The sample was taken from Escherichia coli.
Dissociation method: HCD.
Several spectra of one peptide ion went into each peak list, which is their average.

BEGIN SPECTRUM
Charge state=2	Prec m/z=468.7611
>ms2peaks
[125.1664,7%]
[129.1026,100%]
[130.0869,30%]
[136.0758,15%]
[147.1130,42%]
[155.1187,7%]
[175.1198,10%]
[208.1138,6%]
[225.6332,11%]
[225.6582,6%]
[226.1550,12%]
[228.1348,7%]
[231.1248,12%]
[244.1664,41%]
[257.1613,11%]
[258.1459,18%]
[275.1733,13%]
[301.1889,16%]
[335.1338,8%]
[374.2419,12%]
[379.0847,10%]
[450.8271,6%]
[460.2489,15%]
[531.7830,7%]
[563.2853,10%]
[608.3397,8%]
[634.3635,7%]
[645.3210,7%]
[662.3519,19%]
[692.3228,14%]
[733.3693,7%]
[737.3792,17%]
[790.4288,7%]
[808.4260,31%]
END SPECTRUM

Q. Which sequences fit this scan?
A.
1. KAESFVQK (prob. 99%)

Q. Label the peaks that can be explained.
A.
  129.1026 y1-H2O+
  147.1130 y1+
  808.4260 y7+
  130.0869 y1-NH3+
  662.3519 b6+
  258.1459 y2-NH3+
  737.3792 y6+
  301.1889 a3+
  460.2489 precursor-NH3++
  275.1733 y2+
  374.2419 y3+
  257.1613 y2-H2O+
  563.2853 b5+
  608.3397 y5+
  634.3635 a6+
  790.4288 b7+
  645.3210 b6-NH3+
  228.1348 int(VQ)

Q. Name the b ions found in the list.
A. b5, b6 and b7.

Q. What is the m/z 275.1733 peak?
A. At m/z 275.1733 the ion is y2+, which denotes the last 2 residues (QK), charge 1+.